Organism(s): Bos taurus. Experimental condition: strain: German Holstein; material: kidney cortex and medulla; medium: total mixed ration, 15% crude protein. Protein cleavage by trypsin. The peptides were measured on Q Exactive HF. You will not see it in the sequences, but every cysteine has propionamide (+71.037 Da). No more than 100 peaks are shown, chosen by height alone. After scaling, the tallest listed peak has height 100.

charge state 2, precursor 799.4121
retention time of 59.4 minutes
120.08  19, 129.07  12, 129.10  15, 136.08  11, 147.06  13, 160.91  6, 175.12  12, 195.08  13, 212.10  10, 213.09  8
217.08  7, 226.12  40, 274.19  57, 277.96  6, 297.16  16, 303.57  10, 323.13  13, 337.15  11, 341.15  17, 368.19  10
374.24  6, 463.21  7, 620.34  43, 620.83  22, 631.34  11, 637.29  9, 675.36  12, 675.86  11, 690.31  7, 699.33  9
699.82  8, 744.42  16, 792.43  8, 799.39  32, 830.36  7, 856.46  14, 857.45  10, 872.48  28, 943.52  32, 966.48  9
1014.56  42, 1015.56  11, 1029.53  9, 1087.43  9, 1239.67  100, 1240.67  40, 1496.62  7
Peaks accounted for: 175.12 -> y1+, 274.19 -> y2+, 631.34 -> y5+, 744.42 -> y6+, 872.48 -> y7+, 943.52 -> y8+, 1014.56 -> y9+, 1239.67 -> y11+, 620.34 -> y11++, 675.36 -> y12-H2O++, 213.09 -> b2-H2O+, 341.15 -> b3-H2O+, 637.29 -> b6-H2O+, 226.12 -> int(QP), 297.16 -> int(PQA), 368.19 -> int(PQAA), 620.83 -> y11++ isotope, 675.86 -> y12-H2O++ isotope, 1015.56 -> y9+ isotope, 1240.67 -> y11+ isotope
Ranking:
#1 ETQPQAAQLLEDVR - almost certain, 99%
Molecular formula: C67H112N20O25
Matched intensity: 65%
Bond coverage: 8 of 13
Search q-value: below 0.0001
From protein: Cysteine--tRNA ligase, cytoplasmic (CARS1, A0AAF6DLF4)
Neutral mass: 1596.810 Da
Order not fixed by the main ion series: E1-Q3, P4-Q5, L10-D12